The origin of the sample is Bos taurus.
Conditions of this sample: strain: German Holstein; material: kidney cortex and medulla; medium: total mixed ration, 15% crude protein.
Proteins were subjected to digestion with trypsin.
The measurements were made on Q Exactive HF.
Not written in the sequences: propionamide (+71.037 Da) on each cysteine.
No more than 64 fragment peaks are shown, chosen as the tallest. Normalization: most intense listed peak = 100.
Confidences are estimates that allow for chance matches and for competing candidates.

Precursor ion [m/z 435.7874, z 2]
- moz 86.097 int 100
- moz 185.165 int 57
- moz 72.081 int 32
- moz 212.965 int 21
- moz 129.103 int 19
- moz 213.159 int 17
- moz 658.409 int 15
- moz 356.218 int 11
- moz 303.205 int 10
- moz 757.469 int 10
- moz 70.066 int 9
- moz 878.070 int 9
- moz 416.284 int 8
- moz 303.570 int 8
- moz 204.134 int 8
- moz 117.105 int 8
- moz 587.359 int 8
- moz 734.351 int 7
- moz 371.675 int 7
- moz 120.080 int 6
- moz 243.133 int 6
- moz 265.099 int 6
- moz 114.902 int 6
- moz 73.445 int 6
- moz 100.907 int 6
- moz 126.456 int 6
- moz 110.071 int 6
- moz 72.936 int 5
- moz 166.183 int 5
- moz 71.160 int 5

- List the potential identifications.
  IVE(me)VLVGK 90%

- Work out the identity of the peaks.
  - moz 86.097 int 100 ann imm(L/I)
- moz 185.165 int 57 ann a2
- moz 72.081 int 32 ann imm(V)
- moz 212.965 int 21 ann ?
- moz 129.103 int 19 ann y1-H2O
- moz 213.159 int 17 ann b2
- moz 658.409 int 15 ann y6
- moz 356.218 int 11 ann b3
- moz 303.205 int 10 ann y3
- moz 757.469 int 10 ann y7
- moz 70.066 int 9 ann ?
- moz 878.070 int 9 ann ?
- moz 416.284 int 8 ann y4
- moz 303.570 int 8 ann ?
- moz 204.134 int 8 ann y2
- moz 117.105 int 8 ann ?
- moz 587.359 int 8 ann ?
- moz 734.351 int 7 ann ?
- moz 371.675 int 7 ann ?
- moz 120.080 int 6 ann ?
- moz 243.133 int 6 ann VE(me) internal
- moz 265.099 int 6 ann ?
- moz 114.902 int 6 ann ?
- moz 73.445 int 6 ann ?
- moz 100.907 int 6 ann ?
- moz 126.456 int 6 ann ?
- moz 110.071 int 6 ann ?
- moz 72.936 int 5 ann ?
- moz 166.183 int 5 ann ?
- moz 71.160 int 5 ann ?

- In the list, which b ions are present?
  b2 and b3.

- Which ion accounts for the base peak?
  The ion at m/z 86.097 is imm(L/I), corresponding to the immonium ion of leucine or isoleucine.

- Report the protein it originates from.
  Parkinson disease protein 7 homolog (PARK7, Q5E946), residues 168 to 175.

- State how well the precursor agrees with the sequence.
  Theory gives m/z 435.7866; the error is then +1.9 ppm.